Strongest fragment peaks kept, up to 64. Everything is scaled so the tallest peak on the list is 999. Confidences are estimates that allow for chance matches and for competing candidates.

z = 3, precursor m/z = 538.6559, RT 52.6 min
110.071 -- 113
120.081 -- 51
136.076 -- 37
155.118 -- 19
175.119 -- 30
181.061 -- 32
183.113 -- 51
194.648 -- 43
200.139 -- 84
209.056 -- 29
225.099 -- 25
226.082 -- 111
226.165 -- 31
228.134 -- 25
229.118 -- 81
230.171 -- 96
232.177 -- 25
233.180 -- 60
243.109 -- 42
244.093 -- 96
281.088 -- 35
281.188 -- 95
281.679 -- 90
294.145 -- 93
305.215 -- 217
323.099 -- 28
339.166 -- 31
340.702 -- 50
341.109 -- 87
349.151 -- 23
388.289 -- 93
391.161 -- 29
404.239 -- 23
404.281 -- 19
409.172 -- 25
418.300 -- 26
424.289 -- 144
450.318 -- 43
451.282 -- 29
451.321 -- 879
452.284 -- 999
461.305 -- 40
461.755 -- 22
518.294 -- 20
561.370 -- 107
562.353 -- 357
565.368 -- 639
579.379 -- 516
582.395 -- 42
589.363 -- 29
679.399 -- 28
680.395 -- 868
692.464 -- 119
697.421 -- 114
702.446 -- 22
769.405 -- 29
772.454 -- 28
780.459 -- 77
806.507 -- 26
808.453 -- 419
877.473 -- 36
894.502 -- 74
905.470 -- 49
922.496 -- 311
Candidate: (+304.21)-FLDQNLQK(+304.21) (confidence 0.99)
Elemental formula: C61[13C]14H122N14[15N]4O20
Calculated monoisotopic mass: 1612.9434 Da
Intensity explained: 78%
Cleavages seen: 7 of 7
Protein: Desmoplakin (DSP, P15924)
Location: 1057-1064
Neutral mass: 1612.946 Da
Order not fixed by the main ion series: none
Labelled peaks: 120.08 -> immonium F; 200.14 -> int. NL-CO; 226.17 -> y1++; 228.13 -> int. NL; 229.12 -> int. LD; 243.11 -> int. QN; 244.09 -> int. DQ; 281.68 -> y2-NH3++; 305.22 -> tag ion; 424.29 -> a1; 451.32 -> y1; 452.28 -> b1; 561.37 -> y2-H2O; 562.35 -> y2-NH3; 565.37 -> b2; 579.38 -> y2; 680.40 -> b3; 692.46 -> y3; 780.46 -> a4; 806.51 -> y4; 808.45 -> b4; 894.50 -> a5; 905.47 -> b5-NH3; 922.50 -> b5

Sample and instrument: The sample material stems from Homo sapiens. Experimental condition: material: cells. Protease for the digest: trypsin. The experiment used HCD for fragmentation.